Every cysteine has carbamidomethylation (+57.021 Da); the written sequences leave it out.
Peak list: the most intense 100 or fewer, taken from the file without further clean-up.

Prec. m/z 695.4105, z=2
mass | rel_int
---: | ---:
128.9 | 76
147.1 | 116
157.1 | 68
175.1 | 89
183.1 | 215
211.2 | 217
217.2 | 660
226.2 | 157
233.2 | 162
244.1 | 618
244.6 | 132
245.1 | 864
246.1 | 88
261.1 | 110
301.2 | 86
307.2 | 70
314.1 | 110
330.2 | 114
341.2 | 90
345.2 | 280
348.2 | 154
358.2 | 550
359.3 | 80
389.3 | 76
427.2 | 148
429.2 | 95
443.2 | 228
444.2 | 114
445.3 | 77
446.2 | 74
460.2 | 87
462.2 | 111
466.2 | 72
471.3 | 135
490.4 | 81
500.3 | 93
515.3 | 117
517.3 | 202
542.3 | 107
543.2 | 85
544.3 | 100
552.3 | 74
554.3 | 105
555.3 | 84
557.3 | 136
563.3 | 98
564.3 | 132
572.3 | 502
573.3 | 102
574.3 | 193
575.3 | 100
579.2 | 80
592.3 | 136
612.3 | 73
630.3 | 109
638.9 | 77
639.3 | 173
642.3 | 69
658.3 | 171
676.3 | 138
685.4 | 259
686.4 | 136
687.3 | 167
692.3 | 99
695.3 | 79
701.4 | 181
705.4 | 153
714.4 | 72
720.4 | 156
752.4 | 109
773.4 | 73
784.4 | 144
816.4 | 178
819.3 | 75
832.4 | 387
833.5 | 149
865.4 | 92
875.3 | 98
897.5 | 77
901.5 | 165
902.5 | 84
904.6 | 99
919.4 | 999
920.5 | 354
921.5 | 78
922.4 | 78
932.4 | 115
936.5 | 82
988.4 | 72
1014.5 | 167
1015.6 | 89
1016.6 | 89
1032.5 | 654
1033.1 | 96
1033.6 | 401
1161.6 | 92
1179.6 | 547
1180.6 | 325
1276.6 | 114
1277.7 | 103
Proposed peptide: IPFLSFLGGLTPK
Conf.: 99%
Close rivals: n/a
Molecular formula: C69H108N14O16 | Theoretical neutral mass: 1388.8068 Da | Precursor error: -0.2 ppm | Matched intensity: 50% | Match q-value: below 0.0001 | Protein match: Uncharacterized protein (Tery_4657, Q10VU8) | Position in protein: 103-115 | Species: Trichodesmium erythraeum | Observed mass: 1388.806 Da
Assigned peaks:
y(1)	147.1
y(2)	244.1
y(3)	345.2
y(5)	515.3
y(6)	572.3
y(7)	685.4
y(8)	832.4
y(9)	919.4
y(9)(2+)	460.2
y(10)	1032.5
y(11)	1179.6
y(12)	1276.6
y(12)(2+)	638.9
b(2)	211.2
b(3)	358.2
b(4)	471.3
b(6)	705.4
b(9)	932.4
y(1)-18	128.9
y(2)-18	226.2
y(6)-18	554.3
y(9)-18	901.5
y(10)-18	1014.5
y(11)-18	1161.6
b(6)-18	687.3
a(2)	183.1
a(3)	330.2
a(4)	443.2
b(3) M+1	359.3
y(6) M+1	573.3
y(8) M+1	833.5
y(9)-18 M+1	902.5
y(9) M+1	920.5
y(11) M+1	1180.6
y(12) M+1	1277.7

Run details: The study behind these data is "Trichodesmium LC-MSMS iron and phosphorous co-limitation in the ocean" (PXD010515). Species sampled: Trichodesmium erythraeum IMS101. Conditions of this sample: strain: IMS101. Digestion protease: trypsin. Acquisition was done on Orbitrap Fusion. Fragment masses are of low resolution, good to about 0.5 m/z.